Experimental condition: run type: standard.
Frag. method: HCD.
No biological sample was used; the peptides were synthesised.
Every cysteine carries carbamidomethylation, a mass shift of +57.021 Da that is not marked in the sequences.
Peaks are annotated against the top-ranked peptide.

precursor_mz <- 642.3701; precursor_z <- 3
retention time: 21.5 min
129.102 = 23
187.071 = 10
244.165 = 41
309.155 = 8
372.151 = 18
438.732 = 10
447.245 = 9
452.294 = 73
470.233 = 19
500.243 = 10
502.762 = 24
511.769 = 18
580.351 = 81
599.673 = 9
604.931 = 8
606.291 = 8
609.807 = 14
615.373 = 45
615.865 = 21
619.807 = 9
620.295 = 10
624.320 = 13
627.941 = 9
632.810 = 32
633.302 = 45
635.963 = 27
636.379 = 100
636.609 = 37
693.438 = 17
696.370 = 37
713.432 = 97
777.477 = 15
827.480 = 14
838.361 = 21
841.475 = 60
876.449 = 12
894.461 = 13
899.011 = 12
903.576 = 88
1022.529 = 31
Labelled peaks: y1-H2O 129.102, b2 187.071, y2 244.165, b4 372.151, b9-H2O^2 438.732, y8^2 452.294, b5 500.243, b10-H2O^2 502.762, b10^2 511.769, y5 580.351, y11^2 615.373, precursor-H2O^3 636.379, y6 693.438, b7 696.370, y13^2 713.432, y14^2 777.477, b16^2 841.475, b9-H2O 876.449, b9 894.461, y8 903.576, b10 1022.529
ID: ADGQKPVPTQPLLKAHPK (confidence 99%)
Modified residues: none
Precursor error: -0.5 ppm
Backbone bonds with an ion: 9 of 17
Measured neutral mass: 1924.088 Da